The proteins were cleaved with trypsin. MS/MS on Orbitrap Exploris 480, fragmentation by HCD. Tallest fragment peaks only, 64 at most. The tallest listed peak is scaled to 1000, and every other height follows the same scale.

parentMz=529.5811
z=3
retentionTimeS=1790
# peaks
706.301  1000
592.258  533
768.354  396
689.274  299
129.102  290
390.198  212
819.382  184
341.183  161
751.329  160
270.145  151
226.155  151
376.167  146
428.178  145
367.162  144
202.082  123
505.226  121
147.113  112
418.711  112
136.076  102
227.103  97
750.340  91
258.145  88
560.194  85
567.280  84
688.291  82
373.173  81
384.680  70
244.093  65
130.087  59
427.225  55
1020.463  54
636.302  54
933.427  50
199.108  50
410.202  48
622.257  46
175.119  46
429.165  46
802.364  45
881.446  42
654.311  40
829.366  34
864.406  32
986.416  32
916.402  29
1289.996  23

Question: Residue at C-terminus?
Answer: Lysine (K).

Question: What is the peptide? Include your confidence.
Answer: PKDPESNINSDNEK 0.99

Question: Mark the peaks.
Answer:
129.102,y_1-H2O
130.087,y_1-NH3
147.113,y_1
199.108,int(PE-CO)
202.082,int(SN)
226.155,b_2
227.103,int(PE)
244.093,int(NE)
258.145,y_2-H2O
341.183,b_3
373.173,y_3-NH3
376.167,b_7-NH3 2+
384.680,b_7 2+
390.198,y_3
428.178,int(PESN)
429.165,int(DPES)
505.226,y_4
567.280,b_5
592.258,y_5
636.302,b_6-H2O
654.311,b_6
688.291,y_6-H2O
689.274,y_6-NH3
706.301,y_6
750.340,b_7-H2O
751.329,b_7-NH3
768.354,b_7
802.364,y_7-NH3
819.382,y_7
864.406,b_8-NH3
881.446,b_8
916.402,y_8-NH3
933.427,y_8
1020.463,y_9